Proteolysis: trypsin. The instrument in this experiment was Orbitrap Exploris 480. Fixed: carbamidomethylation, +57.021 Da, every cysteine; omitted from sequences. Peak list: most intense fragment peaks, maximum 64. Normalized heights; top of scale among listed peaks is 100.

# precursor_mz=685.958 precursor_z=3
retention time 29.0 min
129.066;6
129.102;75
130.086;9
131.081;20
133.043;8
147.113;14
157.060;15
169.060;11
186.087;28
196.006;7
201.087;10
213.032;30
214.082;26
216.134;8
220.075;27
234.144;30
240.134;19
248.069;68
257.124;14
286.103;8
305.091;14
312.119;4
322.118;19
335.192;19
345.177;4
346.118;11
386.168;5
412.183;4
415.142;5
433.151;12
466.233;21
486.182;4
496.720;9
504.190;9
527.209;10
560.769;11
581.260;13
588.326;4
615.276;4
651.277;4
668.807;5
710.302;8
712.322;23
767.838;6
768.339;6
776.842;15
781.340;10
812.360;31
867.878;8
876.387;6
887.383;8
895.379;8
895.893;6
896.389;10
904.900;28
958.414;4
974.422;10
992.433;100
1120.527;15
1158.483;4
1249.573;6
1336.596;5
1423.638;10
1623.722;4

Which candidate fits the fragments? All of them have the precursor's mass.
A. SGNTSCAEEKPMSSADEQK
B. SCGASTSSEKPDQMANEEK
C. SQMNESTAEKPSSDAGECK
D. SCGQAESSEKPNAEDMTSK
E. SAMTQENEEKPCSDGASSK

The answer is D, SCGQAESSEKPNAEDMTSK. Matching b and y ions: 7 for A, 5 for B, 1 for C, 26 for D and 2 for E.

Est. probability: 0.99
Assignments: y(1)-H2O at 129.102 | y(1)-NH3 at 130.086 | Imm-C(cam) at 133.043 | y(1) at 147.113 | int. GQ at 186.087 | int. AE at 201.087 | y(2)-H2O at 216.134 | a(2) at 220.075 | y(2) at 234.144 | b(2) at 248.069 | int. GQA at 257.124 | b(3) at 305.091 | y(3) at 335.192 | int. SEK at 345.177 | int. CGQ at 346.118 | int. GQAE at 386.168 | int. PNAE at 412.183 | b(4)-H2O at 415.142 | b(4) at 433.151 | y(4) at 466.233 | y(9)++ at 496.720 | b(5) at 504.190 | int. PNAED at 527.209 | y(10)++ at 560.769 | y(5) at 581.260 | y(12)++ at 668.807 | y(6) at 710.302 | y(13)++ at 712.322 | y(14)-H2O++ at 767.838 | y(14)-H2O++ iso1 at 768.339 | y(14)++ at 776.842 | y(7) at 781.340 | y(15)++ at 812.360 | y(16)-NH3++ at 867.878 | y(16)++ at 876.387 | y(8) at 895.379 | y(17)-H2O++ at 895.893 | y(17)-NH3++ at 896.389 | y(17)++ at 904.900 | y(9)-H2O at 974.422 | y(9) at 992.433 | y(10) at 1120.527 | y(11) at 1249.573 | y(12) at 1336.596 | y(13) at 1423.638 | y(15) at 1623.722